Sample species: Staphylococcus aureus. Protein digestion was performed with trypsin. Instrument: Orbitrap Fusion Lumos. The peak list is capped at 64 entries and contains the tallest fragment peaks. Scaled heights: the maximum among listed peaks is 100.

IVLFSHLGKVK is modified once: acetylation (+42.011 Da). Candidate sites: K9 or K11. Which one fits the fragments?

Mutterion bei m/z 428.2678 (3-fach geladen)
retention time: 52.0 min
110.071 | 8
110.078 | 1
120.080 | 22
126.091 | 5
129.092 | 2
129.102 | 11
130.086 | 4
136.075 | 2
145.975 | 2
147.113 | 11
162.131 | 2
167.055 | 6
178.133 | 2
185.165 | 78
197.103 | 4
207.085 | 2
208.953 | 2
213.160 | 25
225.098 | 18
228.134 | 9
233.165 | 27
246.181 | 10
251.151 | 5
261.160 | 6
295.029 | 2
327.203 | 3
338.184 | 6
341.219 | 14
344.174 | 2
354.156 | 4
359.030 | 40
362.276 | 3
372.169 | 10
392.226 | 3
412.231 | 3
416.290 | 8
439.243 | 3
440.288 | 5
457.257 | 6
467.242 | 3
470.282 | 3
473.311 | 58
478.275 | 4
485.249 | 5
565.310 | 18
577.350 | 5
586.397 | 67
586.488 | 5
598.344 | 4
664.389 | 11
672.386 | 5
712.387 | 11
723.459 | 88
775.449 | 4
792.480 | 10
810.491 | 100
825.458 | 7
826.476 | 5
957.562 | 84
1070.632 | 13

With the modification at K9, the peptide reads IVLFSHLGK(ac)VK. For y1 at 147.113 and y2 at 246.181, K9 gives a match and placement on K11 gives none.

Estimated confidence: very likely
Fragment assignments: 110.071 immonium H, 120.080 immonium F, 126.091 immonium K(ac)-NH3, 129.102 y1-H2O, 130.086 y1-NH3, 147.113 y1, 185.165 a2, 197.103 int SH-CO, 213.160 b2, 225.098 int SH, 228.134 int GK(ac), 233.165 int LF-CO, 246.181 y2, 251.151 int HL, 261.160 int LF, 327.203 int GK(ac)V, 338.184 int SHL, 341.219 int LGK(ac), 354.156 int FSH-H2O, 372.169 int FSH, 416.290 y3, 440.288 int LGK(ac)V, 470.282 y8-H2O++, 473.311 b4, 478.275 int HLGK(ac), 485.249 int LFSH, 586.397 y5, 723.459 y6, 792.480 b7-H2O, 810.491 b7, 957.562 y8, 1070.632 y9